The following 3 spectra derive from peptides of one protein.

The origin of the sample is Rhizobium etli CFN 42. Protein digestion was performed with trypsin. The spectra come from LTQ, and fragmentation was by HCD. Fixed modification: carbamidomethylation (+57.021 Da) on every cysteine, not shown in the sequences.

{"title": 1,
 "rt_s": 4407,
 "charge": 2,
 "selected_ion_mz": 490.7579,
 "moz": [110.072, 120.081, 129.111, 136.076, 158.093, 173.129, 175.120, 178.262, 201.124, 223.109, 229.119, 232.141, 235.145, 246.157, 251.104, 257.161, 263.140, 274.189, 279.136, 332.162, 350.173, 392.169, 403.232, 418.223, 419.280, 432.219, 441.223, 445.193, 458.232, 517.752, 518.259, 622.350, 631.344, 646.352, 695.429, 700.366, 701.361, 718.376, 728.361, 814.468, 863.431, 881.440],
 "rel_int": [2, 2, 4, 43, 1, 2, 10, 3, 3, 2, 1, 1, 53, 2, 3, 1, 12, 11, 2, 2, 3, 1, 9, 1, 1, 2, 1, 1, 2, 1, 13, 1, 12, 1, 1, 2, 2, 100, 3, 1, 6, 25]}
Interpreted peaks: y1 = 175.120, y2 = 274.189, y3 = 403.232, y4 = 518.259, y5 = 631.344, y6 = 718.376, y7 = 881.440, y7^2 = 441.223, b2 = 263.140, b3 = 350.173, y1-NH3 = 158.093, y2-NH3 = 257.161, y6-H2O = 700.366, y7-H2O = 863.431, y7-H2O^2 = 432.219, b3-H2O = 332.162, a2 = 235.145, int SL-CO = 173.129, int SL = 201.124, int YS-CO = 223.109, int LD = 229.119, int YS = 251.104, int SLDE = 445.193, imm. Y = 136.076
Top candidate: VYSLDEVR
Certainty: confident, 99%

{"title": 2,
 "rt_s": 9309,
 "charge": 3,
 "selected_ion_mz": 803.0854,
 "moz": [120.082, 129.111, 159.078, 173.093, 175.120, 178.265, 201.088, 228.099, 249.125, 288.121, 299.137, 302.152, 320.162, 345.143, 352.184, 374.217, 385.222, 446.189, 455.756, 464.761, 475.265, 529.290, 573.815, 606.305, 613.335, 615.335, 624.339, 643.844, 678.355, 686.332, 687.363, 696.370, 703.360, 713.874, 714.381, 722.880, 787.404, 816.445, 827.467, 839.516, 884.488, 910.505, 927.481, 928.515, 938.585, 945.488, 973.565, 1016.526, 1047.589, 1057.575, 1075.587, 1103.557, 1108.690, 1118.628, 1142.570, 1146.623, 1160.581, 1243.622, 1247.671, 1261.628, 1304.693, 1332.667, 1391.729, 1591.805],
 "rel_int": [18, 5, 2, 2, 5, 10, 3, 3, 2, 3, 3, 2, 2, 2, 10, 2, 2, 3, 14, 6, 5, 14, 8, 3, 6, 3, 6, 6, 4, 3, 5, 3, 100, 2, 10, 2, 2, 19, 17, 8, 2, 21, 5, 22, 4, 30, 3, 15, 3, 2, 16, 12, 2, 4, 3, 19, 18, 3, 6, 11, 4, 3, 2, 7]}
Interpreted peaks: y1 = 175.120, y3 = 374.217, y4 = 475.265, y5 = 606.305, y6 = 703.360, y6^2 = 352.184, y7 = 816.445, y8 = 945.488, y9 = 1016.526, y10 = 1103.557, y11 = 1160.581, y12 = 1261.628, y13 = 1332.667, b3 = 385.222, b5 = 613.335, b6 = 714.381, b7 = 827.467, b8 = 928.515, b8^2 = 464.761, b9 = 1075.587, b10 = 1146.623, b10^2 = 573.815, b11 = 1247.671, b11^2 = 624.339, b12 = 1304.693, b13 = 1391.729, b13^2 = 696.370, b15 = 1591.805, y6-NH3 = 686.332, y8-H2O = 927.481, y11-H2O = 1142.570, y12-H2O = 1243.622, b8-H2O = 910.505, b8-H2O^2 = 455.756, b9-H2O = 1057.575, b9-H2O^2 = 529.290, b11-H2O^2 = 615.335, b12-H2O^2 = 643.844, b13-H2O^2 = 687.363, b14-H2O^2 = 722.880, b15-H2O^2 = 787.404, a9 = 1047.589, a10 = 1118.628, int TG = 159.078, int AT = 173.093, int AE = 201.088, int TF = 249.125, int SAE = 288.121, int TFA-H2O = 302.152, int TFA = 320.162, int GSAE = 345.143, imm. F = 120.082
Top candidate: RIDLDTITFATGSAEIPMTQAR
Certainty: confident, 99%

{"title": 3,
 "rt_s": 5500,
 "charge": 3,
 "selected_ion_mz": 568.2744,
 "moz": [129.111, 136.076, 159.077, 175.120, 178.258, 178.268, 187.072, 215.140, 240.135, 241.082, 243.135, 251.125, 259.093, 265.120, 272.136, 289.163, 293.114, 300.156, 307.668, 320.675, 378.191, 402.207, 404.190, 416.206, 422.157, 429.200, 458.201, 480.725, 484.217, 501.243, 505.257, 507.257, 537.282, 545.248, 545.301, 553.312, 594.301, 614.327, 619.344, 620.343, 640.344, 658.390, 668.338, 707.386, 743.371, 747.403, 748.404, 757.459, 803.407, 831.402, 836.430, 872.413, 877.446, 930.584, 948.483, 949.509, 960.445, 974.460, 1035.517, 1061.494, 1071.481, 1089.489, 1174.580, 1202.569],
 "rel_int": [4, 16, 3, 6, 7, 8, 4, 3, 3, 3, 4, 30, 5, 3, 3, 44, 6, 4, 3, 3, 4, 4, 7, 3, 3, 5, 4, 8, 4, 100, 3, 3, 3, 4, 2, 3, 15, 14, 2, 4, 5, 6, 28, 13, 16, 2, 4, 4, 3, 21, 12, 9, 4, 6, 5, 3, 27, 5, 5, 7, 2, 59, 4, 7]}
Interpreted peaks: y1 = 175.120, y2 = 289.163, y3 = 404.190, y4 = 501.243, y4^2 = 251.125, y5 = 614.327, y5^2 = 307.668, y6 = 743.371, y7 = 872.413, b4 = 458.201, b6 = 668.338, b7 = 831.402, b7^2 = 416.206, b8 = 960.445, b8^2 = 480.725, b9 = 1089.489, b9^2 = 545.248, b10 = 1202.569, y2-NH3 = 272.136, y4-NH3 = 484.217, b9-H2O = 1071.481, a6 = 640.344, a7 = 803.407, a9 = 1061.494, a10 = 1174.580, int GE-CO = 159.077, int GE = 187.072, int EL-CO = 215.140, int EE-H2O = 241.082, int EL = 243.135, int EE = 259.093, int YE-CO = 265.120, int YE = 293.114, int YEE = 422.157, imm. Y = 136.076
Top candidate: DGERPIYEELPDNR
Certainty: confident, 99%

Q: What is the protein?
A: Outer membrane protein, OmpA family (RHE_CH02417, Q2K7J1).

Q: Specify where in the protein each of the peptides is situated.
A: DGERPIYEELPDNR (485-498), VYSLDEVR (597-604), RIDLDTITFATGSAEIPMTQAR (615-636).

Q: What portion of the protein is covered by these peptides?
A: 6% (44 of 738 residues).